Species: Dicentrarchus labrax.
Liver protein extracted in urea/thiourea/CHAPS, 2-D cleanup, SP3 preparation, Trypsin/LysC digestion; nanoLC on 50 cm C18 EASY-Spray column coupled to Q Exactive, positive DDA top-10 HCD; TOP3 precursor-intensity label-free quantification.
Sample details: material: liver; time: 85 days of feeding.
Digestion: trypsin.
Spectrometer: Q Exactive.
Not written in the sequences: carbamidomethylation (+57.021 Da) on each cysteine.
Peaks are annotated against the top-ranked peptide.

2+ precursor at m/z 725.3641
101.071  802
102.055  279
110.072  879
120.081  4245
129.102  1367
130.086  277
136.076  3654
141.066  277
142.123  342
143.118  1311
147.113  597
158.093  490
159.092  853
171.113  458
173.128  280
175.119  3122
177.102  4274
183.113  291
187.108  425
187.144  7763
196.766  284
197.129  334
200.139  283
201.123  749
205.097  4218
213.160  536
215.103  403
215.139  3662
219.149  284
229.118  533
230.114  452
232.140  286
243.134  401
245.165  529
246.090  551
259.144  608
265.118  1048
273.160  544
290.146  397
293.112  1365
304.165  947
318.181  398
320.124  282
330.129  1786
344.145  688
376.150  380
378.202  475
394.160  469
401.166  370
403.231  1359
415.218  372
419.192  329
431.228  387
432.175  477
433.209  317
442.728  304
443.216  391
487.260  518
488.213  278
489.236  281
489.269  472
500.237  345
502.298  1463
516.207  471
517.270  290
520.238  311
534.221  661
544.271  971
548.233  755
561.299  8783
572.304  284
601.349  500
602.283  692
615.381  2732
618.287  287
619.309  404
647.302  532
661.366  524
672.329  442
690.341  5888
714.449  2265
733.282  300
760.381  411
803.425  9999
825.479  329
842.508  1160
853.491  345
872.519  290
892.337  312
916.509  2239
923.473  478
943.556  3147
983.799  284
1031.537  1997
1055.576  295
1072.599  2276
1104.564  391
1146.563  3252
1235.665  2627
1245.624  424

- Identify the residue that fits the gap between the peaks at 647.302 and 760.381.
  gap=113.079; residue=leucine or isoleucine (L/I); residue mass=113.084

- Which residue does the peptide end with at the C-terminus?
  That is arginine (R).

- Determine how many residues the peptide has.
  13 residues in total.

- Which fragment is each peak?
  y1 +R (175.119); y5 (561.299); y6 +E (690.341); y7 +I (803.425); y8 +I (916.509); y9 +D (1031.537); y10 +D (1146.563); y11 +V (1245.624); b2 +GF (205.097); b3 +V (304.165); b4 +D (419.192); b5 +D (534.221); b6 +I (647.302); b7 +I (760.381); y1-NH3 (158.093); y5-NH3 (544.271); y6-H2O (672.329); b5-H2O (516.207); a2 (177.102); a6 (619.309); int. VD-CO (187.108); int. DI-CO (201.123); int. VD (215.103); int. DI (229.118); int. IE (243.134); int. VDD (330.129); int. DDI (344.145); int. VDDI (443.216); E immonium (102.055); F immonium (120.081)

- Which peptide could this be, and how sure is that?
  GFVDDIIEPSTTR, firm
Looks chimeric with: TLYETQVLVLDR (2+, m/z 725.40): b2 (215.139); y2 (290.146); b3 (378.202); y3 (403.231); y4 (502.298); y5 (615.381); y6 (714.449); y7 (842.508); y8 (943.556); y9 (1072.599); y10 (1235.665)